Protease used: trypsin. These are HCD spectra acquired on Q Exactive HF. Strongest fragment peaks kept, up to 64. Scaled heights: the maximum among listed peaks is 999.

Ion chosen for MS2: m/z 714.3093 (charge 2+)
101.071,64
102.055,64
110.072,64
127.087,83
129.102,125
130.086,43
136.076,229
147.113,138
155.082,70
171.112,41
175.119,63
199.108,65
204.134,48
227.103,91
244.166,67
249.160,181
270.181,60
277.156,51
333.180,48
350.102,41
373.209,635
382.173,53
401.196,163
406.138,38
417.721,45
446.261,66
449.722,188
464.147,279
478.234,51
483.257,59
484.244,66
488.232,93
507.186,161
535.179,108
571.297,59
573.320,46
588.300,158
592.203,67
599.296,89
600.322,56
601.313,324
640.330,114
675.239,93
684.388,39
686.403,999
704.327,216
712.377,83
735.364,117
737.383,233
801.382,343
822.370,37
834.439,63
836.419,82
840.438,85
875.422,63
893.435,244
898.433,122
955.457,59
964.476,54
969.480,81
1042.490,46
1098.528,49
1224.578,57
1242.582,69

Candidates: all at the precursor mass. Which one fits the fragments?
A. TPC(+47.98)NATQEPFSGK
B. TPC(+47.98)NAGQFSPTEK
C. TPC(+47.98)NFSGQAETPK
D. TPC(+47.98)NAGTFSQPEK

Answer: D

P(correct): 0.90
Labelled peaks:
ion	m/z
Imm-Q	101.071
Imm-E	102.055
y1-H2O	129.102
y1-NH3	130.086
y1	147.113
a2	171.112
b2	199.108
b3	350.102
y3	373.209
b4	464.147
y4-H2O	483.257
y4-NH3	484.244
a5	507.186
b5	535.179
y5	588.300
b6	592.203
b7-H2O	675.239
y6	735.364
y7	836.419
y8-H2O	875.422
y8	893.435
y9	964.476